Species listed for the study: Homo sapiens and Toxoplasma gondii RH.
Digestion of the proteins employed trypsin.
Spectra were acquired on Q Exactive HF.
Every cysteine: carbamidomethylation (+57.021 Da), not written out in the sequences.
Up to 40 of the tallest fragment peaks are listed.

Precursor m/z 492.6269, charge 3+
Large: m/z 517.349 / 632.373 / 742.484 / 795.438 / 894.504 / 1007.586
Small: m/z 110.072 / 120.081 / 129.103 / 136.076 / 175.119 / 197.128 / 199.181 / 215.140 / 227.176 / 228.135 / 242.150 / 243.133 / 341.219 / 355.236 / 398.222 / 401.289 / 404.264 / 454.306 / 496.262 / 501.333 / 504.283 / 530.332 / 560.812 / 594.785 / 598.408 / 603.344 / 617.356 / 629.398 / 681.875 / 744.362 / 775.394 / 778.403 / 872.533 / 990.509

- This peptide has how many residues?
  It contains 14 residues.

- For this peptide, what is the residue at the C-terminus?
  Residue: arginine (R).

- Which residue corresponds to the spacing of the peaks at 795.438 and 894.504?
  The two peaks differ by 99.066; this matches valine (V), residue mass 99.068.

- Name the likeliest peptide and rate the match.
  GAVGALLVYDITKR
Match confidence: secure
Other candidates: nothing close

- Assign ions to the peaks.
  175.119 (y1); 404.264 (y3); 517.349 (y4); 632.373 (y5); 795.438 (y6); 398.222 (y6++); 894.504 (y7); 1007.586 (y8); 228.135 (b3); 197.128 (IT-H2O internal); 199.181 (LL-CO internal); 215.140 (IT internal); 227.176 (LL internal); 242.150 (GAL internal); 341.219 (VGAL internal); 355.236 (GALL internal); 136.076 (imm. Y)
Probable co-eluting peptide: LELVELIR, 2+, precursor 492.81. Ions: 243.133 (b2); 401.289 (y3); 530.332 (y4); 629.398 (y5); 742.484 (y6)